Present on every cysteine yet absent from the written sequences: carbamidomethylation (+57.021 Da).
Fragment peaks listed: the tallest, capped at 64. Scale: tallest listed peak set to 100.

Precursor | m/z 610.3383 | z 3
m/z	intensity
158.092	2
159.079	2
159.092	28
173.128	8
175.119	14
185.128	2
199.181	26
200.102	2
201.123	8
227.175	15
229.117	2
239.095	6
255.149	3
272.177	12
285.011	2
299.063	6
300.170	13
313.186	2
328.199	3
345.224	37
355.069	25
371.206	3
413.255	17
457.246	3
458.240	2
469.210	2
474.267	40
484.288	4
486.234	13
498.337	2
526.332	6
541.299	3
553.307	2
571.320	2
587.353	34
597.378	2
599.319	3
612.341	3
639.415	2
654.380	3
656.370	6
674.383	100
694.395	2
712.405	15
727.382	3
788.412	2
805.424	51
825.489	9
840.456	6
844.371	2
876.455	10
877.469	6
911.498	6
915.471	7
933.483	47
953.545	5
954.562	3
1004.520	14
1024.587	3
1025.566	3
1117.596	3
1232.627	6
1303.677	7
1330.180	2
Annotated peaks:
175.119	y(1) +R
345.224	y(3) +GL
474.267	y(4) +E
587.353	y(5) +L
674.383	y(6) +S
805.424	y(7) +M
876.455	y(8) +A
933.483	y(9) +G
1004.520	y(10) +A
1117.596	y(11) +L
1232.627	y(12) +D
1303.677	y(13) +A
227.175	b(2) +LL
413.255	b(3) +W
526.332	b(4) +L
597.378	b(5) +A
712.405	b(6) +D
825.489	b(7) +L
953.545	b(9) +AG
1024.587	b(10) +A
158.092	y(1)-NH3
328.199	y(3)-NH3
457.246	y(4)-NH3
656.370	y(6)-H2O
915.471	y(9)-H2O
458.240	y(9)-H2O²⁺
694.395	b(6)-H2O
199.181	a(2)
173.128	internal SL-CO
185.128	internal LA
200.102	internal AGA
201.123	internal SL
229.117	internal DL
272.177	internal LW-CO
300.170	internal LW
313.186	internal LAGA
371.206	internal WLA
484.288	internal LWLA
486.234	internal WLAD
159.092	imm. W
Top candidate: LLWLADLAGAMSLEGLR (prob. 70%) / LLWLADIAGAMSLEGLR (prob. 25%)
These differ only by I and L, which have the same mass.

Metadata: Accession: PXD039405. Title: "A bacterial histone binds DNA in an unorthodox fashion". Cleaved with trypsin. Fragmentation was carried out by HCD.